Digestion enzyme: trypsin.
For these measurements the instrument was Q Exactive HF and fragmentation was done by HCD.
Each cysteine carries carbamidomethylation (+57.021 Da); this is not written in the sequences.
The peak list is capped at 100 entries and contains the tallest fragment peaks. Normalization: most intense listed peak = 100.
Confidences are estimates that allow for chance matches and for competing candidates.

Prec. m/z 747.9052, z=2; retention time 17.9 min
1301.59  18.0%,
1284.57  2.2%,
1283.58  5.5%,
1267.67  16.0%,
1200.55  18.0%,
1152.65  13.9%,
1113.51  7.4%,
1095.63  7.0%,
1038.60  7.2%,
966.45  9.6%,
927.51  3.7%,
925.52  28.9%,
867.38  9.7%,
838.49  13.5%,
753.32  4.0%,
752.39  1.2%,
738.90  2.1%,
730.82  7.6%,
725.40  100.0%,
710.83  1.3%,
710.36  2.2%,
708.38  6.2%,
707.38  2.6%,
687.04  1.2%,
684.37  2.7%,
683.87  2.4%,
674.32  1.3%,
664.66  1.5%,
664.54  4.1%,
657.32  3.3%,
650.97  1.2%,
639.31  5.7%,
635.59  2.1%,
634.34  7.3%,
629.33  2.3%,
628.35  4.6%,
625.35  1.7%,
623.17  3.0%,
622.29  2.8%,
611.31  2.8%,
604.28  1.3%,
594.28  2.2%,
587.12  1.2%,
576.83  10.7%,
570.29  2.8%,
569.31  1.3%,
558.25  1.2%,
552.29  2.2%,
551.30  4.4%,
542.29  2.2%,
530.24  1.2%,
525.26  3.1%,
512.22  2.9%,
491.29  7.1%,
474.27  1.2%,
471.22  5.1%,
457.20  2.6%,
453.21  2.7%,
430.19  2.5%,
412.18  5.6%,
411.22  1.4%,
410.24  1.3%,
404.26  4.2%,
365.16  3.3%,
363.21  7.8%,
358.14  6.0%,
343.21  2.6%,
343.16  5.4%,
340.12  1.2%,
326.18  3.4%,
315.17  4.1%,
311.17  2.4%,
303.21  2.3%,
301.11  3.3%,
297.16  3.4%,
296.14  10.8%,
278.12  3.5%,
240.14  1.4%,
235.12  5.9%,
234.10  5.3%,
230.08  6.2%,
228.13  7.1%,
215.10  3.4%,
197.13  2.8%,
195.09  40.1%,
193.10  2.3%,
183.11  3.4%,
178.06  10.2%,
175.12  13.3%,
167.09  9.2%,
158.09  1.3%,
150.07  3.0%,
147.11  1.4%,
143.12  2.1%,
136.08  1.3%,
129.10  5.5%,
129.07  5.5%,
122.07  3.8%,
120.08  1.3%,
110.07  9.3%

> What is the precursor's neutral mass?
Evaluating 2 × (m/z − 1.00728) gives 1493.796 Da.

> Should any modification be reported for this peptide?
No modifications to list.

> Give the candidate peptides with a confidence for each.
GAVDGGLSIPHSTKR, 99%

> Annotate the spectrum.
y6 (725.40), y8 (925.52), y12 (1267.67), y11 (1152.65), y7 (838.49), y1 (175.12), y11^2 (576.83), imm(H) (110.07), y12^2 (634.34), y9 (1038.60), y4 (491.29), b3 (228.13), y10 (1095.63), y6-17 (708.38), internal-DGG (230.08), internal-PH (235.12), b8-18 (639.31), b2 (129.07), b4 (343.16), y5 (628.35), y3 (404.26), a4 (315.17), internal-VD (215.10), b8 (657.32), b7 (570.29), y13^2 M+1 (684.37), b6 (457.20), y13^2 (683.87), y2 (303.21), a8 (629.33), a7 (542.29), parent-18^2 (738.90), y1-17 (158.09), y4-17 (474.27), b9-18 (752.39)